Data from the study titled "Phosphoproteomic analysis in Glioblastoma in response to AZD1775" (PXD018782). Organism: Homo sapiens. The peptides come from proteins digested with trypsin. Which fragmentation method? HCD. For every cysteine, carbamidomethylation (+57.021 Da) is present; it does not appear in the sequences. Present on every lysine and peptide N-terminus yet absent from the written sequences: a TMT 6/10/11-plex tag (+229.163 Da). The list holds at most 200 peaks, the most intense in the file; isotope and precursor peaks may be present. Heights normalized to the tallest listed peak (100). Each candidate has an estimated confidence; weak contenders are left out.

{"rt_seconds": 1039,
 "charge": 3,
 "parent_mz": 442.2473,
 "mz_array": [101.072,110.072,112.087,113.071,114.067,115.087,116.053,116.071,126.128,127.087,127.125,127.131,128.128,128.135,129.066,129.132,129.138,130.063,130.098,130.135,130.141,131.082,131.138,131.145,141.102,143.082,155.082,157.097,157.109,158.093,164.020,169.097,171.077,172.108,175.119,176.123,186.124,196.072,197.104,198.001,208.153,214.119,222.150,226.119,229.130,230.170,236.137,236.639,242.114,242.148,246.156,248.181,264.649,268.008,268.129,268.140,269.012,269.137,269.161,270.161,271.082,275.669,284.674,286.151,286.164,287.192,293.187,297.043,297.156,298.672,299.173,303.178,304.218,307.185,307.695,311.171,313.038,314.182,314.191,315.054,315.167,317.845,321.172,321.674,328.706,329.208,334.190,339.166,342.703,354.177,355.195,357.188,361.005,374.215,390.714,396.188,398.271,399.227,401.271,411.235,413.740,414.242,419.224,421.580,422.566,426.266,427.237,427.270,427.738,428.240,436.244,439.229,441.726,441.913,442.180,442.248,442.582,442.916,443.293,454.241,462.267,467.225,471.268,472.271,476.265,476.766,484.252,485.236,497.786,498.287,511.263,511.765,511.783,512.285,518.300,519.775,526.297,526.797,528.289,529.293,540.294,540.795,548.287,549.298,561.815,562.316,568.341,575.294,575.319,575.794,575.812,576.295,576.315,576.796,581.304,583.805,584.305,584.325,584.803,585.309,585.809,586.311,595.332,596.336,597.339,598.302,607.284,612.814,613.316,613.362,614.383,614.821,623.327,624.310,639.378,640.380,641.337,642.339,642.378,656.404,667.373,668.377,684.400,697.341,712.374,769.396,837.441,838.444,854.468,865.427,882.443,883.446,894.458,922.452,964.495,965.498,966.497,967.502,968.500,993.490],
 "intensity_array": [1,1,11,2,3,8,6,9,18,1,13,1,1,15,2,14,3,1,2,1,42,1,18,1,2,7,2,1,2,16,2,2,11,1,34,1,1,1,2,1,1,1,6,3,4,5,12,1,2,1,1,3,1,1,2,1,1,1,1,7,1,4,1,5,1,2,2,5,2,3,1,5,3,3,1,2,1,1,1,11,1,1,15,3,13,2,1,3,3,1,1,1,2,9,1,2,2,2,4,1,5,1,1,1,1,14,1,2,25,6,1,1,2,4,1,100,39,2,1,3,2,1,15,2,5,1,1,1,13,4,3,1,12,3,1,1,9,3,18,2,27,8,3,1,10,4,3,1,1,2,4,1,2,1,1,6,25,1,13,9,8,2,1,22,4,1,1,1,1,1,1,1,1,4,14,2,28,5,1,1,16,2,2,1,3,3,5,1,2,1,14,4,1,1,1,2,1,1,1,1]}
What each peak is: 442.25 -> precursor^3+, 130.14 -> reporter, 442.58 -> precursor^3+ iso1, 175.12 -> y1, 540.29 -> b10^2+, 427.74 -> b7^2+, 528.29 -> y6, 126.13 -> reporter, 131.14 -> reporter, 158.09 -> y1-NH3, 471.27 -> y5, 128.14 -> reporter, 129.13 -> reporter, 127.13 -> reporter, 236.14 -> y5^2+, 112.09 -> Imm-R-NH3, 540.80 -> b10^2+ iso1, 428.24 -> b7^2+ iso1, 837.44 -> b7-NH3, 230.17 -> intact tag, 229.13 -> y2-NH3, 575.81 -> b11^2+, 454.24 -> y5-NH3, 511.26 -> y6-NH3, 226.12 -> int(AGP), 129.14 -> reporter, 529.29 -> y6 iso1, 854.47 -> b7, 965.50 -> b9-NH3, 399.23 -> b6^2+, 472.27 -> y5 iso1, 576.32 -> b11^2+ iso1, 157.11 -> y1-H2O, 442.92 -> precursor^3+ iso2, 297.16 -> int(AGPA), 838.44 -> b7-NH3 iso1, 172.11 -> y3^2+, 130.14 -> reporter, 127.13 -> reporter, 264.65 -> y6^2+, 236.64 -> y5^2+ iso1, 966.50 -> b9-NH3 iso1, 128.13 -> reporter, 176.12 -> y1 iso1, 436.24 -> precursor-H2O^3+, 131.15 -> reporter, 390.71 -> b6-NH3^2+, 419.22 -> b7-NH3^2+, 246.16 -> y2, 967.50 -> b9-NH3 iso2, 968.50 -> b9-NH3 iso3
Peptide: EGAGPRGAGPAR (possible)
Neutral mass: 1323.720 Da